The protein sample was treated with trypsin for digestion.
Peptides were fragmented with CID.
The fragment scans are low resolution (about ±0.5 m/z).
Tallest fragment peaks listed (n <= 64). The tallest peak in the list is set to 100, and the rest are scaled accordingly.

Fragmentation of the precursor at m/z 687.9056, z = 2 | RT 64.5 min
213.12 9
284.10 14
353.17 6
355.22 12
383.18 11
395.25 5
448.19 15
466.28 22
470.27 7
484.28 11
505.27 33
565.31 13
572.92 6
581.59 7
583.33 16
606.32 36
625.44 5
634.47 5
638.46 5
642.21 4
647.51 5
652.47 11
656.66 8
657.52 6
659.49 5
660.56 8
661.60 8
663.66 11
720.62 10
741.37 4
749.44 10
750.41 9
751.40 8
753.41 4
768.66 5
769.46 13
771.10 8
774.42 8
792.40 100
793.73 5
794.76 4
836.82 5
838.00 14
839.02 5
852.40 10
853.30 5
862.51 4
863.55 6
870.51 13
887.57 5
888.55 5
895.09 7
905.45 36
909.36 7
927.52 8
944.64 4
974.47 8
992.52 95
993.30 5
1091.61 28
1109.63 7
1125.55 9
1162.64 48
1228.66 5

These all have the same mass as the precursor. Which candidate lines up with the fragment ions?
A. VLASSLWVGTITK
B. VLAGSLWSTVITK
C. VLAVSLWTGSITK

(C)
Looking at matched b and y ions, we get 7 for A, 7 for B and 19 for C.

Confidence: secure, 99%
Annotated peaks: 213.12 [b2]; 284.10 [b3]; 355.22 [a4]; 383.18 [b4]; 448.19 [y4]; 470.27 [b5]; 505.27 [y5]; 565.31 [b6-H2O]; 583.33 [b6]; 606.32 [y6]; 638.46 [y12^2]; 769.46 [b7]; 774.42 [y7-H2O]; 792.40 [y7]; 852.40 [b8-H2O]; 853.30 [b8-H2O M+1]; 870.51 [b8]; 887.57 [y8-H2O]; 905.45 [y8]; 927.52 [b9]; 974.47 [y9-H2O]; 992.52 [y9]; 1091.61 [y10]; 1109.63 [b11-H2O]; 1162.64 [y11]; 1228.66 [b12]